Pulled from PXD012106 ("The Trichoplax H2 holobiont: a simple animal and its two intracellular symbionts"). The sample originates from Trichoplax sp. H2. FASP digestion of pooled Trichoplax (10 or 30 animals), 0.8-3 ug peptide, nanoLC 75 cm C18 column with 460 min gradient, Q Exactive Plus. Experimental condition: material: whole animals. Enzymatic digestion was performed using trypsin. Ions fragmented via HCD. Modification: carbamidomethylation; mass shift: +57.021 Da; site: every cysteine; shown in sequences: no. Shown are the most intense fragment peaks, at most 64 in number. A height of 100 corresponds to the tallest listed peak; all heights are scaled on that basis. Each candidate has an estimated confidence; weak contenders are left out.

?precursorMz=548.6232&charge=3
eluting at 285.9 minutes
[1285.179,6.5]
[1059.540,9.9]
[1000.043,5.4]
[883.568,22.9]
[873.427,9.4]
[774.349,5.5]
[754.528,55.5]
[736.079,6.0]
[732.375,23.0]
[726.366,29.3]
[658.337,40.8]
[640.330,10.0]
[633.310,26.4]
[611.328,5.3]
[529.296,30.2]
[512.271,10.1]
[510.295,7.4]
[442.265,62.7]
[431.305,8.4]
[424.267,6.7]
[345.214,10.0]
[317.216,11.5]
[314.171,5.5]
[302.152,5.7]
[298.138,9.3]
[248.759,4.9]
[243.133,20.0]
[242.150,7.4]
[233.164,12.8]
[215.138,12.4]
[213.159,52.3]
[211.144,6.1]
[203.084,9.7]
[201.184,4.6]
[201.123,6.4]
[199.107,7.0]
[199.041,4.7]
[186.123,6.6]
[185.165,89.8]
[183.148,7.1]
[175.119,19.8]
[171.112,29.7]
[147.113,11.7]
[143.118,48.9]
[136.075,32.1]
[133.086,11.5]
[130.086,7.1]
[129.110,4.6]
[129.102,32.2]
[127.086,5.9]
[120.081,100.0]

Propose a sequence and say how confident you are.
1. TPEALVDFLESPPTK | very high

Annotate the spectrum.
  120.081 imm(F)
  129.102 y1-H2O
  130.086 y1-NH3
  147.113 y1
  171.112 a2
  199.107 b2
  298.138 int PEA
  314.171 int EAL
  345.214 y3
  442.265 y4
  512.271 b5
  529.296 y5
  640.330 y6-H2O
  658.337 y6
  726.366 b7
  873.427 b8